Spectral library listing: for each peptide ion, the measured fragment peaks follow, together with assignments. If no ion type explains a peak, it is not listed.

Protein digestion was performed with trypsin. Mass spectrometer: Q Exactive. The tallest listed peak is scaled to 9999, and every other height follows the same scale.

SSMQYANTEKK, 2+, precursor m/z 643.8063
> 101.071;1182 <immonium Q>
> 104.053;7184 <immonium M>
> 129.103;2307 <y1-H2O>
> 130.086;961 <y1-NH3>
> 147.076;902 <a2>
> 147.113;765 <y1>
> 175.072;1169 <b2>
> 260.106;2126 <MQ internal>
> 275.208;1563 <y2>
> 288.101;1710 <b3-H2O>
> 482.250;608 <y8-H2O^2>
> 482.745;1471 <y8-NH3^2>
> 505.299;540 <y4>
> 619.345;941 <y5>
> 690.377;5126 <y6>
> 853.442;9999 <y7>
> 963.492;409 <y8-H2O>
> 964.474;4165 <y8-NH3>
> 981.504;3727 <y8>
> 1112.536;801 <y9>
Certainty: 99%

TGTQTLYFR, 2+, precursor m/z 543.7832
> 84.044;1384 <immonium Q-NH3>
> 86.097;914 <immonium L/I>
> 101.071;1637 <immonium Q>
> 131.082;898 <a2>
> 136.076;788 <immonium Y>
> 159.077;2379 <b2>
> 175.119;2246 <y1>
> 212.103;1076 <TQ-H2O internal>
> 230.114;876 <TQ internal>
> 242.113;933 <b3-H2O>
> 305.160;862 <y2-NH3>
> 322.188;1848 <y2>
> 468.225;586 <y3-NH3>
> 485.251;4716 <y3>
> 598.335;5131 <y4>
> 699.383;9999 <y5>
> 809.431;1422 <y6-H2O>
> 810.415;2473 <y6-NH3>
> 827.443;4736 <y6>
> 910.483;947 <y7-H2O>
> 928.488;1279 <y7>
> 967.501;855 <y8-H2O>
> 985.508;1069 <y8>
Certainty: 99%

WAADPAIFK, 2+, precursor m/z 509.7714
> 84.081;1114 <immonium K-NH3>
> 86.097;3049 <immonium L/I>
> 120.081;1880 <immonium F>
> 129.102;1833 <y1-H2O>
> 130.086;795 <y1-NH3>
> 147.113;1378 <y1>
> 230.129;2624 <a2>
> 258.124;1055 <b2>
> 282.182;2411 <PAI internal>
> 284.124;1525 <ADP internal>
> 294.181;3723 <y2>
> 355.161;1794 <AADP internal>
> 407.266;1594 <y3>
> 429.251;959 <PAIF internal>
> 575.355;9999 <y5>
> 690.385;523 <y6>
> 761.419;2129 <y7>
> 832.456;2868 <y8>
Certainty: 99%